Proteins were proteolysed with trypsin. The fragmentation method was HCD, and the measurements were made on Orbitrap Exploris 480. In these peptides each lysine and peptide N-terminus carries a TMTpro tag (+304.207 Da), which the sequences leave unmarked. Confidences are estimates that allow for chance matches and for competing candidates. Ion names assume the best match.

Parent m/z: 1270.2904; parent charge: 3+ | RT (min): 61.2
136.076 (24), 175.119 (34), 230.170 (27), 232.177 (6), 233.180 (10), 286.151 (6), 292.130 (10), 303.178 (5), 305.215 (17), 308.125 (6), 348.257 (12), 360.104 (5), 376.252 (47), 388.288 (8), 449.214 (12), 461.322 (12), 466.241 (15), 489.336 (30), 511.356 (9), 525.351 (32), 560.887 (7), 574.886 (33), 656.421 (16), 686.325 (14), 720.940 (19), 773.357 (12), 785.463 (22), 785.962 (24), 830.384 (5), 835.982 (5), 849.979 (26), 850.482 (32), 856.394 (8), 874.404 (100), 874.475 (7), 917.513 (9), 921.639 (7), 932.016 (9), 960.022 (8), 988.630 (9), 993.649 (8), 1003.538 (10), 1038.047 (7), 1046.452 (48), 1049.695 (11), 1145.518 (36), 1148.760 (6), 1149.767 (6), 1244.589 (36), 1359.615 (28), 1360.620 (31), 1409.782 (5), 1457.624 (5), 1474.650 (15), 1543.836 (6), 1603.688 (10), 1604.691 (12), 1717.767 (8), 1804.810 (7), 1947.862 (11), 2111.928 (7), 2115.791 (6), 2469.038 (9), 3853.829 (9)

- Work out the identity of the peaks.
  175.119,y1
303.178,y2
466.241,y3
686.325,y5
773.357,y6
874.404,y7
1046.452,y9
1145.518,y10
1244.589,y11
1359.615,y12
1474.650,y13
1603.688,y14
1947.862,y18
376.252,b1
489.336,b2
921.639,b3
461.322,b3++
1049.695,b4
525.351,b4++
1148.760,b5
574.886,b5++
656.421,b6++
720.940,b7++
785.463,b8++
849.979,b9++
960.022,b11++
1003.538,b12++
286.151,y2-NH3
449.214,y3-NH3
856.394,y7-H2O
1457.624,y13-NH3
1038.047,b13-H2O++
348.257,a1
292.130,YQ internal
308.125,YGS internal
360.104,EDD internal
136.076,imm(Y)
305.215,intact tag
785.962,b8++ 13C
850.482,b9++ 13C
1149.767,b5 13C
1360.620,y12 13C
1604.691,y14 13C

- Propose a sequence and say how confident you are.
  {"AIKQVYEEEYGSSLEDDVVGDTSGYYQR": "high, 99%"}

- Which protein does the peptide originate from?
  Annexin A5 (ANXA5, P08758), residues 124 to 151.

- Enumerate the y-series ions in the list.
  y1, y2, y3, y5, y6, y7, y9, y10, y11, y12, y13, y14 and y18.

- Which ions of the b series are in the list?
  b1, b2, b3, b4, b5, b6, b7, b8, b9, b11 and b12.